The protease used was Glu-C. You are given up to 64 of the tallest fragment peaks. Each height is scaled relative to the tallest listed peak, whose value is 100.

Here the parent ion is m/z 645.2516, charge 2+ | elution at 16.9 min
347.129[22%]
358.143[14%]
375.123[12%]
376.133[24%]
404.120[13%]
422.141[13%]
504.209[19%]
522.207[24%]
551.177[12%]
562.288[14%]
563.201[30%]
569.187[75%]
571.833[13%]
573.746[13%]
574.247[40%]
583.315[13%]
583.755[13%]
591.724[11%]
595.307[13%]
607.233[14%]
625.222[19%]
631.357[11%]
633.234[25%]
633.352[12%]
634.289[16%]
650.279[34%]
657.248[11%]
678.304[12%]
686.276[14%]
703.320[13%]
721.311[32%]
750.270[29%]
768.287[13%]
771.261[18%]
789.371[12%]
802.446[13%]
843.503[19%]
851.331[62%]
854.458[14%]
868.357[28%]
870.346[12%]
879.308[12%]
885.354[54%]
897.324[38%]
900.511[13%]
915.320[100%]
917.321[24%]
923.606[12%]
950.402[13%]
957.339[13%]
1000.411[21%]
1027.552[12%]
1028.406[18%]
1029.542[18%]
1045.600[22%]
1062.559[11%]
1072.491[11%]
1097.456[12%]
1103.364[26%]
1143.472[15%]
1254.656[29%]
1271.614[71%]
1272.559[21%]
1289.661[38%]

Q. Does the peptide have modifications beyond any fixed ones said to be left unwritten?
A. Yes, namely acetylation on the N-terminus, oxidation on M4 and oxidation on M7.

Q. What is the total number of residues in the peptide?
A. A total of 10 residues.

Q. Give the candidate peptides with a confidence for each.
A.
1. (ac)-TDYM(ox)AQM(ox)LNE (confident, 99%)

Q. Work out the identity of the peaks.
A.
- y4-18, 504.209
- b4-18, 551.177
- b4, 569.187
- y5, 650.279
- y6, 721.311
- b6-18, 750.270
- b6, 768.287
- y7-17, 851.331
- y7, 868.357
- b7-18, 897.324
- b7, 915.320
- a8, 1000.411
- b8, 1028.406

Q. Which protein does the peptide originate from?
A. LUC7 related splicing factor homolog (CELE_Y119D3B.12, H2L0S8), residues 2 to 11.

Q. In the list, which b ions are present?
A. b4, b6, b7 and b8.

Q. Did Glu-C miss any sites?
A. Missed cleavages: none.